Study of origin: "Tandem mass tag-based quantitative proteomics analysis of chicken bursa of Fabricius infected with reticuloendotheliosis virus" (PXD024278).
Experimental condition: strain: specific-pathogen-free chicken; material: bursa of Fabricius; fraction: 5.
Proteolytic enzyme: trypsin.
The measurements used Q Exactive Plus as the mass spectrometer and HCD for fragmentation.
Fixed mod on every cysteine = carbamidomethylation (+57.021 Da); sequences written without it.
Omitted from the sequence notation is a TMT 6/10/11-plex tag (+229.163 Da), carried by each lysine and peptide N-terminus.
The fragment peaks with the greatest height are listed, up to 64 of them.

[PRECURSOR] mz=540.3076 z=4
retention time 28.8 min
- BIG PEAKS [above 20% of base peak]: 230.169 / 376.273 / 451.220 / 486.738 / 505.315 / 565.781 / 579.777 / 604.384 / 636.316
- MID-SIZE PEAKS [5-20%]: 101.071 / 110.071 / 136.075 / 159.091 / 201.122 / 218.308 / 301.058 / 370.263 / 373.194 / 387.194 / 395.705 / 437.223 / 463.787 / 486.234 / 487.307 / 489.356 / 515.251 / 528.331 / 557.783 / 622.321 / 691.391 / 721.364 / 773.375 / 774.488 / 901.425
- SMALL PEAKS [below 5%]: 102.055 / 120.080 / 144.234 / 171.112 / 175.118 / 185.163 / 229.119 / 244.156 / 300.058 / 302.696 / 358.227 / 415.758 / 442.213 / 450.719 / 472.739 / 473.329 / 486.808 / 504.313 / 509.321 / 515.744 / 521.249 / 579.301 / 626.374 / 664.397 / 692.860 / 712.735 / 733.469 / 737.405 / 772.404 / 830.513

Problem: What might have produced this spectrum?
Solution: YGEGHQAWIIGIVEK
Confidence in the match: almost certain

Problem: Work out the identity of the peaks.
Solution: 376.27 (y1+ +K) | 505.32 (y2+ +E) | 604.38 (y3+ +V) | 302.70 (y3++) | 774.49 (y5+ +GI) | 636.32 (b4+) | 773.38 (b5+ +H) | 387.19 (b5++) | 901.43 (b6+ +Q) | 451.22 (b6++) | 486.74 (b7++ +A) | 579.78 (b8++ +W) | 692.86 (b10++ +II) | 487.31 (y2-H2O+) | 244.16 (y2-H2O++) | 442.21 (b6-H2O++) | 171.11 (internal-IG) | 201.12 (internal-VE-CO) | 229.12 (internal-VE) | 101.07 (Imm-Q) | 102.06 (Imm-E) | 110.07 (Imm-H) | 136.08 (Imm-Y) | 159.09 (Imm-W) | 230.17 (intact tag)

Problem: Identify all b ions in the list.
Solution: b4, b5, b6, b7, b8 and b10.